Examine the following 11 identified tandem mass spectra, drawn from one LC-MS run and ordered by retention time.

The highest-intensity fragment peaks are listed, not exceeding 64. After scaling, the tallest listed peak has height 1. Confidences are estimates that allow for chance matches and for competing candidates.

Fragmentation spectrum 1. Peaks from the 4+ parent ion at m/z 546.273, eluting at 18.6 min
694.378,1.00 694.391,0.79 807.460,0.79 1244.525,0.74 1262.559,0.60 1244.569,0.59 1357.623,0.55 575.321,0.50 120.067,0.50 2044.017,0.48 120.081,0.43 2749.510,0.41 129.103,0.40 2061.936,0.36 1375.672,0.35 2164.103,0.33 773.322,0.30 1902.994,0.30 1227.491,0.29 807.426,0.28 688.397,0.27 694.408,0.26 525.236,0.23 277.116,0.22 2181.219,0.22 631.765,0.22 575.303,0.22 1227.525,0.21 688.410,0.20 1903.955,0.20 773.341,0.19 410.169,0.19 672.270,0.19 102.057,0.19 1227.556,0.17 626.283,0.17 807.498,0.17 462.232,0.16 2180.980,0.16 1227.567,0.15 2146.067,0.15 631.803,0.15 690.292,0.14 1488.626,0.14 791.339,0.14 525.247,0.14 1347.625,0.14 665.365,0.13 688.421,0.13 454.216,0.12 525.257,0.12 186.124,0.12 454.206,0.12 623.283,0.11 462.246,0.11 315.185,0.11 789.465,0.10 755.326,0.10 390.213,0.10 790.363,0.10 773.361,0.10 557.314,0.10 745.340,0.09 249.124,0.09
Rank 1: EGERAM(+15.99)TKDNNLLGKFELT
Posterior probability: 0.90
Calculated mass: 2181.0736 Da
Bonds covered: 7 of 18
Protein: Heat shock cognate 71 kDa protein (HSPA8, P11142)
Residues: 444-462
Neutral mass: 2181.063 Da
Peak annotations: 120.067 -> y1, 120.081 -> imm(F), 454.206 -> b4-18, 525.247 -> b5-18, 631.765 -> b11(2+), 672.270 -> b6-18, 690.292 -> b6, 694.378 -> y6, 773.322 -> b7-18, 773.361 -> b14(2+), 789.465 -> y7-18, 791.339 -> b7, 807.460 -> y7, 1244.525 -> b11-18, 1262.559 -> b11, 1357.623 -> b12-18

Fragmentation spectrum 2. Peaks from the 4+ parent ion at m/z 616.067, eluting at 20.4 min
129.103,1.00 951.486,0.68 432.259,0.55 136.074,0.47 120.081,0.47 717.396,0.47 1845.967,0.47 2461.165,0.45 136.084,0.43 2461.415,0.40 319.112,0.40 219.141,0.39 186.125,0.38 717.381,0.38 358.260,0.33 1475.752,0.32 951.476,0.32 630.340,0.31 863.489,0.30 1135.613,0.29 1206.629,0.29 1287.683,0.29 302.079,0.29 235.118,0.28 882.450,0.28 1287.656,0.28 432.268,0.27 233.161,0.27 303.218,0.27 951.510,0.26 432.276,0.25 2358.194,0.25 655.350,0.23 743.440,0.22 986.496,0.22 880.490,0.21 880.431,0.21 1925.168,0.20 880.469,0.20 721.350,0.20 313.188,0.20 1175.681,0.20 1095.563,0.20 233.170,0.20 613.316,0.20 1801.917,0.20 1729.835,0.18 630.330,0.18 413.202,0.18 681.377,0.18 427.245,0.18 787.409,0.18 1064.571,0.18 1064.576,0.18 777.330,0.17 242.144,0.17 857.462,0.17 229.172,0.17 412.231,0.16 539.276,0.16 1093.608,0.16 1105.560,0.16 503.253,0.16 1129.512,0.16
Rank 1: NVM(+15.99)RIINEPTAAAIAYGLDKRE
Posterior probability: 0.90
Calculated mass: 2460.2795 Da
Bonds covered: 11 of 21
Protein: Endoplasmic reticulum chaperone BiP (HSPA5, P11021)
Residues: 194-215
Neutral mass: 2460.239 Da
Peak annotations: 136.074 -> imm(Y), 186.125 -> a2, 432.259 -> y3, 613.316 -> b5-17, 630.340 -> b5, 717.396 -> y6, 857.462 -> b7, 880.469 -> y7, 951.486 -> y8, 986.496 -> b8, 1064.571 -> y9, 1135.613 -> y10, 1206.629 -> y11, 1801.917 -> b17

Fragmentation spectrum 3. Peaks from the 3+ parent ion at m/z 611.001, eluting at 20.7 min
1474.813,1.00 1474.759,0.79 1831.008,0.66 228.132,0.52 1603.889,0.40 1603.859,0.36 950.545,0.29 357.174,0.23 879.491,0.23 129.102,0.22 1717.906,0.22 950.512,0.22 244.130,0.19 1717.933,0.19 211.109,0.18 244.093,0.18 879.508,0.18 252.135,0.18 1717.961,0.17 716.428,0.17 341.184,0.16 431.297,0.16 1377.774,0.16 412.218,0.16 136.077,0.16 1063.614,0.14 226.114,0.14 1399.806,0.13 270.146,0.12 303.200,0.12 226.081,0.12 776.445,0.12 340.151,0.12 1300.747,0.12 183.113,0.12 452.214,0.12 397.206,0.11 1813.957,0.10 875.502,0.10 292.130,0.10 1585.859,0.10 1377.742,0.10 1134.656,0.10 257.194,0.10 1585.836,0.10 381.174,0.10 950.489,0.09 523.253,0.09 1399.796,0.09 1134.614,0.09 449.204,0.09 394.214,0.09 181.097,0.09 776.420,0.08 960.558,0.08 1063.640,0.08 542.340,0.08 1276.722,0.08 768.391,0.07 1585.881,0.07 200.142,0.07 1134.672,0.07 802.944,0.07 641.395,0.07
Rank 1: INEPTAAAIAYGLDKKVG
Posterior probability: 0.99
Calculated mass: 1829.9887 Da
Bonds covered: 12 of 17
Protein: Heat shock cognate 71 kDa protein (HSPA8, P11142)
Residues: 173-190
Neutral mass: 1829.981 Da
Peak annotations: 136.077 -> imm(Y), 200.142 -> a2, 211.109 -> b2-17, 226.081 -> NE-18 internal, 228.132 -> b2, 244.093 -> NE internal, 244.130 -> DK internal, 252.135 -> PTA-18 internal, 257.194 -> KK internal, 270.146 -> PTA internal, 292.130 -> AYG internal, 303.200 -> y3, 340.151 -> b3-17, 357.174 -> b3, 412.218 -> PTAAA internal, 431.297 -> y4, 449.204 -> YGLD internal, 641.395 -> y6-18, 716.428 -> y7, 768.391 -> b8, 879.491 -> y8, 950.545 -> y9, 1063.614 -> y10, 1134.656 -> y11, 1276.722 -> y13, 1377.774 -> y14, 1474.813 -> y15, 1585.859 -> y16-18, 1603.859 -> y16, 1717.906 -> y17

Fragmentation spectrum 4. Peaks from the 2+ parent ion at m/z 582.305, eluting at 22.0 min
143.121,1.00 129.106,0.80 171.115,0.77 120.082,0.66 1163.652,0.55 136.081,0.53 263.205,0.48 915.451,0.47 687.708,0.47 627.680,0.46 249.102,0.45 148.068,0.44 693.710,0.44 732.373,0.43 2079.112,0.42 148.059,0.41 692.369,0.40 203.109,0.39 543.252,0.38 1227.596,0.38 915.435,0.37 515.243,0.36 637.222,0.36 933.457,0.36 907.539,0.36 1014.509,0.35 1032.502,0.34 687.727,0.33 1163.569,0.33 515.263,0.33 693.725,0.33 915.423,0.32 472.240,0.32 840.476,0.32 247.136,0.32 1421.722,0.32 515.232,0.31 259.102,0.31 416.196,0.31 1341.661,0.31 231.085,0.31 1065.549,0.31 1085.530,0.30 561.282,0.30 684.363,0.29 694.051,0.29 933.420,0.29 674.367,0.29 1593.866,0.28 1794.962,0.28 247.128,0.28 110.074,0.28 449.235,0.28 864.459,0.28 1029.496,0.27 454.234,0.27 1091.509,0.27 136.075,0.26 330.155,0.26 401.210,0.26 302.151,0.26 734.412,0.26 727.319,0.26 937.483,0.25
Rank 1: GIETAGGVM(+15.99)TVL
Posterior probability: 0.99
Calculated mass: 1162.5904 Da
Bonds covered: 6 of 11
Protein: Heat shock cognate 71 kDa protein (HSPA8, P11142)
Residues: 402-413
Neutral mass: 1162.595 Da
Peak annotations: 143.121 -> a2, 171.115 -> b2, 401.210 -> b4, 454.234 -> b5-18, 472.240 -> b5, 674.367 -> y7-18, 692.369 -> y7, 864.459 -> y9, 915.423 -> b10-18, 933.420 -> b10, 1014.509 -> b11-18, 1032.502 -> b11

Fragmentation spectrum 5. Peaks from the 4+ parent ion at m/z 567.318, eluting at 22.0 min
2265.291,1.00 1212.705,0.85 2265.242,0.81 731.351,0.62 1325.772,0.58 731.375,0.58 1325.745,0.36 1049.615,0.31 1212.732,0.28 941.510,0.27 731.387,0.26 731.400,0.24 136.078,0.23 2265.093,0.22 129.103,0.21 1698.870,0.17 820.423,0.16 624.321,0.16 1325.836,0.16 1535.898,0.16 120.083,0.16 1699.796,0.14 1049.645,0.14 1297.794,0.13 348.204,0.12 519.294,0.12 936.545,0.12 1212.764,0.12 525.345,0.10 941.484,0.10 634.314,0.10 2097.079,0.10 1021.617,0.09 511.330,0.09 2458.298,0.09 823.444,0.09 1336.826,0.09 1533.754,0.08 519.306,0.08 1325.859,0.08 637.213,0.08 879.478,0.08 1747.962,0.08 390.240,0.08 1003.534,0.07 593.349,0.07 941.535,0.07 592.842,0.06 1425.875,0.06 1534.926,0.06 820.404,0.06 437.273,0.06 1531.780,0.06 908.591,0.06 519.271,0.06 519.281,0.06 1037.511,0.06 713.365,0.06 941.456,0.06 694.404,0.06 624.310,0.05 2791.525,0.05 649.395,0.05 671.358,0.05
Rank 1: RPGRLDQLIYIPLPDEKSR
Posterior probability: 0.99
Calculated mass: 2265.2593 Da
Bonds covered: 10 of 18
Protein: Transitional endoplasmic reticulum ATPase (VCP, P55072)
Residues: 635-653
Neutral mass: 2265.243 Da
Peak annotations: 136.078 -> imm(Y), 348.204 -> b6(2+), 390.240 -> y3, 519.281 -> y9-17(2+), 519.294 -> y4, 634.314 -> y5, 713.365 -> y6-18, 731.375 -> y6, 823.444 -> b7, 936.545 -> b8, 941.510 -> y8, 1049.615 -> b9, 1212.705 -> b10, 1325.772 -> b11, 1535.898 -> b13, 1747.962 -> b15

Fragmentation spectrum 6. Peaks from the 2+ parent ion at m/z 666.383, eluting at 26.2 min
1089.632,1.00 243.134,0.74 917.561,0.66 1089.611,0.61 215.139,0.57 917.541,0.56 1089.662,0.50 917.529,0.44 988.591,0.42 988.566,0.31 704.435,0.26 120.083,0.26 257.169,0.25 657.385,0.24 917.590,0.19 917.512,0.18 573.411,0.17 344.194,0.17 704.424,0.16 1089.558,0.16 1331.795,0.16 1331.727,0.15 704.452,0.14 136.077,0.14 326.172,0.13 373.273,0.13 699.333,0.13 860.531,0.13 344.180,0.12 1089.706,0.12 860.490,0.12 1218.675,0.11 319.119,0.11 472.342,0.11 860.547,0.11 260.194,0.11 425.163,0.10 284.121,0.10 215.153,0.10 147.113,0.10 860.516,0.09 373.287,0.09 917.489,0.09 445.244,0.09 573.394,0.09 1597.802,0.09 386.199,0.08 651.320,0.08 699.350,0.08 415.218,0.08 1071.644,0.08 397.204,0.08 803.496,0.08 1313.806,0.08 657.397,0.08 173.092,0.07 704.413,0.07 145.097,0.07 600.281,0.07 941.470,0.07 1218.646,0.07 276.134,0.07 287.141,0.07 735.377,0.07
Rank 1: IETAGGVMTVLIK
Posterior probability: 0.99
Calculated mass: 1330.7530 Da
Bonds covered: 12 of 12
Protein: Heat shock cognate 71 kDa protein (HSPA8, P11142)
Residues: 403-415
Neutral mass: 1330.751 Da
Peak annotations: 145.097 -> TA-28 internal, 147.113 -> y1, 173.092 -> TA internal, 215.139 -> a2, 243.134 -> b2, 260.194 -> y2, 326.172 -> b3-18, 344.180 -> b3, 373.287 -> y3, 397.204 -> b4-18, 415.218 -> b4, 445.244 -> MTVL internal, 472.342 -> y4, 573.394 -> y5, 657.385 -> parent-18(2+), 704.435 -> y6, 803.496 -> y7, 860.531 -> y8, 917.541 -> y9, 941.470 -> b10-18, 988.591 -> y10, 1071.644 -> y11-18, 1089.632 -> y11, 1218.675 -> y12

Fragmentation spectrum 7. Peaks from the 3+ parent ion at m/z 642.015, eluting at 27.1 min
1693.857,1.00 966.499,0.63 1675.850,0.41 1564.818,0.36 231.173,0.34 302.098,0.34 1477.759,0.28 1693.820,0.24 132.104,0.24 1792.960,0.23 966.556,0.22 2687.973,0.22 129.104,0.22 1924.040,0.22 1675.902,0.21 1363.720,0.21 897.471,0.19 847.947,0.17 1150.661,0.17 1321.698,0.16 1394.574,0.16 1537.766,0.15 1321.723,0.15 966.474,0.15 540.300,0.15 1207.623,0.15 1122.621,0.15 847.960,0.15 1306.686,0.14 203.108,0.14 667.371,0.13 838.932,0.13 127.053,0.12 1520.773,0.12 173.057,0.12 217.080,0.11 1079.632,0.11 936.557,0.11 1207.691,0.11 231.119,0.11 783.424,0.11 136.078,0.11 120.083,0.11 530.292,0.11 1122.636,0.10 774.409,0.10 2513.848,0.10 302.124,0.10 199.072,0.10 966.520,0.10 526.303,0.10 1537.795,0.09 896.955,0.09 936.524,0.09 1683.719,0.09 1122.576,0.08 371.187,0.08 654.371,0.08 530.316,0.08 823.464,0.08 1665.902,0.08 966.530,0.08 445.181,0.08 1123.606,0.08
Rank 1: GVPLYRHIADLAGNSEVI
Posterior probability: 0.90
Calculated mass: 1923.0214 Da
Bonds covered: 7 of 17
Protein: Alpha-enolase (ENO1, P06733)
Residues: 127-144
Neutral mass: 1923.023 Da
Peak annotations: 129.104 -> a2, 132.104 -> y1, 136.078 -> imm(Y), 231.173 -> y2, 530.292 -> b5, 530.316 -> PLYR internal, 667.371 -> PLYRH internal, 774.409 -> b15-17(2+), 823.464 -> b7, 838.932 -> b16-17(2+), 896.955 -> b17(2+), 936.557 -> b8, 1122.621 -> b10, 1564.818 -> b15, 1675.850 -> b16-18, 1693.857 -> b16, 1792.960 -> b17, 1924.040 -> parent

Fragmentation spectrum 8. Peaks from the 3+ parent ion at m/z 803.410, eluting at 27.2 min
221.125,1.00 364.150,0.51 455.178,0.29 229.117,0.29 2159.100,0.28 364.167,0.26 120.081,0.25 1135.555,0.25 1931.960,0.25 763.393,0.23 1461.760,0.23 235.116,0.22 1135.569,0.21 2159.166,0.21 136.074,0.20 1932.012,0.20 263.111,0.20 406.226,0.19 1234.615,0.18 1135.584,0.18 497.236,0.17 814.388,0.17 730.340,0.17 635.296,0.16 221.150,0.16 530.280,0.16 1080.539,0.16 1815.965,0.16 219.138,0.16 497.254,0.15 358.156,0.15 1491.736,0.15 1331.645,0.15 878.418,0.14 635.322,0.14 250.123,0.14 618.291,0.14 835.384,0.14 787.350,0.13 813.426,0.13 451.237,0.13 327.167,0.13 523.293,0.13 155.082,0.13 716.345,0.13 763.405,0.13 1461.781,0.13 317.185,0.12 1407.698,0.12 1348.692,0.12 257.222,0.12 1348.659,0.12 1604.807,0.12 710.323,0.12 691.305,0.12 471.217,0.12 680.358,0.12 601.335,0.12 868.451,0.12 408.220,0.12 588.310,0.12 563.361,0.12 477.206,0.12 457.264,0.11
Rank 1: TFDIDANGILNVSAVDKSTGKEN
Posterior probability: 0.90
Calculated mass: 2407.1867 Da
Bonds covered: 10 of 22
Protein: Heat shock cognate 71 kDa protein (HSPA8, P11142)
Residues: 477-499
Neutral mass: 2407.208 Da
Peak annotations: 120.081 -> imm(F), 221.125 -> a2, 364.150 -> b3, 635.296 -> y6, 763.393 -> y7, 878.418 -> y8, 1080.539 -> y21(2+), 1135.555 -> y11, 1234.615 -> y12, 1331.645 -> y13-17, 1348.659 -> y13, 1461.760 -> y14, 1931.960 -> y19

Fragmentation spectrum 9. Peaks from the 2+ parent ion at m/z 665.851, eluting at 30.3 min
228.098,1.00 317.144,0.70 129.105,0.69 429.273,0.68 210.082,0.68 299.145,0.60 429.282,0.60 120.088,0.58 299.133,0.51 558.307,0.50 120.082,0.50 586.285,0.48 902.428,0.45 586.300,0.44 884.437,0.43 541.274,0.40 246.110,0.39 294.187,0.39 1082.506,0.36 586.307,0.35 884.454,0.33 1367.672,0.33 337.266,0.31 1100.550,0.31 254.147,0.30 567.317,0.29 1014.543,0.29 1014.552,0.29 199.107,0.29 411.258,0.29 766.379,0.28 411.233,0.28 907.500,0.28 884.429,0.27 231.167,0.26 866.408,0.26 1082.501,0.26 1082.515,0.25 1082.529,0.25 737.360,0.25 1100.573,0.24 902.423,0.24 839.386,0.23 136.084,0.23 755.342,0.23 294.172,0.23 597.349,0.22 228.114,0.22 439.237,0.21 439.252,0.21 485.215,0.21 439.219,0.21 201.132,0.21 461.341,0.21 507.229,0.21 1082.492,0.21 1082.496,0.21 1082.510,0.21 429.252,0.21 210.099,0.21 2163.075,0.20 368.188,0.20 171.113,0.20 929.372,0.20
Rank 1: GSTAPVGGGAFPTIV
Posterior probability: 0.90
Calculated mass: 1329.6929 Da
Bonds covered: 4 of 14
Protein: Protein disulfide-isomerase A6 (PDIA6, Q15084)
Residues: 393-407
Neutral mass: 1329.687 Da
Peak annotations: 120.082 -> imm(F), 228.098 -> b3-18, 231.167 -> y2, 246.110 -> b3, 254.147 -> PVG internal, 299.133 -> b4-18, 317.144 -> b4, 368.188 -> PVGGG internal, 411.258 -> y4-18, 429.273 -> y4, 737.360 -> b10-18, 884.429 -> b11-18, 902.428 -> b11, 1014.552 -> y11, 1082.529 -> b13-18, 1100.550 -> b13

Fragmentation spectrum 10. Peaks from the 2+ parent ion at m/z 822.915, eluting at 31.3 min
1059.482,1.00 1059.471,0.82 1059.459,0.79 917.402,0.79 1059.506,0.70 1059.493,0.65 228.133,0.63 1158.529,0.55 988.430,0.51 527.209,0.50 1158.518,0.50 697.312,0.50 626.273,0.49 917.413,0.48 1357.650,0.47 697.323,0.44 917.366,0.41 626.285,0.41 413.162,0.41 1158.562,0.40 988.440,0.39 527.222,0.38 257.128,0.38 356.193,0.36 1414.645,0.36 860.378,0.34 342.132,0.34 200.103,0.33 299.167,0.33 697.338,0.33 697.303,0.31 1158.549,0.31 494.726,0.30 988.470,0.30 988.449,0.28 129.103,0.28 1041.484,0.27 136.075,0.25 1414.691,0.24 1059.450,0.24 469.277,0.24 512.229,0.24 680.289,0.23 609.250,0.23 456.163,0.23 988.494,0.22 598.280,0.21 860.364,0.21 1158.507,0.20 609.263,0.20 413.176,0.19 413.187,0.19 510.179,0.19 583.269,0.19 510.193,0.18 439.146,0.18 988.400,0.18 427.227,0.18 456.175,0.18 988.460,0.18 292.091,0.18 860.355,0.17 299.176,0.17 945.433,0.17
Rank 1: NPDEAVAYGAAVQAGVL
Posterior probability: 0.99
Calculated mass: 1643.8155 Da
Bonds covered: 11 of 16
Protein: Endoplasmic reticulum chaperone BiP (HSPA5, P11021)
Residues: 389-405
Neutral mass: 1643.815 Da
Peak annotations: 136.075 -> imm(Y), 200.103 -> GAA internal, 228.133 -> AGV internal, 342.132 -> PDE internal, 356.193 -> VQAG internal, 439.146 -> b4-17, 456.175 -> b4, 510.179 -> b5-17, 527.209 -> b5, 583.269 -> PDEAVA internal, 598.280 -> a6, 609.250 -> b6-17, 626.273 -> b6, 680.289 -> b7-17, 697.312 -> b7, 860.378 -> b8, 917.402 -> b9, 988.440 -> b10, 1041.484 -> b11-18, 1059.471 -> b11, 1158.549 -> b12, 1357.650 -> b14, 1414.645 -> b15

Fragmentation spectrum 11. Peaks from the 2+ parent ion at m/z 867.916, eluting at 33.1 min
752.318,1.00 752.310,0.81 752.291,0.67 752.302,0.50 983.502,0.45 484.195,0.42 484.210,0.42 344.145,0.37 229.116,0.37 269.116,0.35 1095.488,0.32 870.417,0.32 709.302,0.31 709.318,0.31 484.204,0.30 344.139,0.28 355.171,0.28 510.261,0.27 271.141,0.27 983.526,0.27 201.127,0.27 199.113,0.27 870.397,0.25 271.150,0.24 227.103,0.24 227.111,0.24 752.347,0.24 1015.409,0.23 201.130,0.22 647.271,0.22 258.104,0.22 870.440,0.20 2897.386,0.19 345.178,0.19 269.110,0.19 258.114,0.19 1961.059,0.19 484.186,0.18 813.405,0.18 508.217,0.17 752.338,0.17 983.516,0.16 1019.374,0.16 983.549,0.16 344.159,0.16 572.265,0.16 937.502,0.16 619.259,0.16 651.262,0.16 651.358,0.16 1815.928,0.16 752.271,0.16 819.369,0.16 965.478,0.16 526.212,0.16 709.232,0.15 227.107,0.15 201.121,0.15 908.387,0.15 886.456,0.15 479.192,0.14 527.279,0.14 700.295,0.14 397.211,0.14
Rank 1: DLDVEQLGIPEQEYS
Posterior probability: 0.99
Calculated mass: 1733.7996 Da
Bonds covered: 8 of 14
Protein: Proliferating cell nuclear antigen (PCNA, P12004)
Residues: 120-134
Neutral mass: 1733.817 Da
Peak annotations: 201.121 -> a2, 229.116 -> b2, 269.116 -> y2, 344.145 -> b3, 397.211 -> GIPE internal, 484.204 -> PEQE internal, 526.212 -> y4, 572.265 -> b5, 647.271 -> PEQEY internal, 752.310 -> y6, 813.405 -> b7, 870.417 -> b8, 965.478 -> b9-18, 983.502 -> b9

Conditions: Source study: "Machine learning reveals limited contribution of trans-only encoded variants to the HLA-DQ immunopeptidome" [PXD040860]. The sample was sourced from Homo sapiens. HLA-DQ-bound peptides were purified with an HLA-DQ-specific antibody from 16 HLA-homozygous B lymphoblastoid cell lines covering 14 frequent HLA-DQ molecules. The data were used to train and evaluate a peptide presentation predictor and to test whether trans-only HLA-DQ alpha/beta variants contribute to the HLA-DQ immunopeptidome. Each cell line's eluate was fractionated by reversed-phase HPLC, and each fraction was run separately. Digestion enzyme: none used. Note that the instrument was TripleTOF 5600.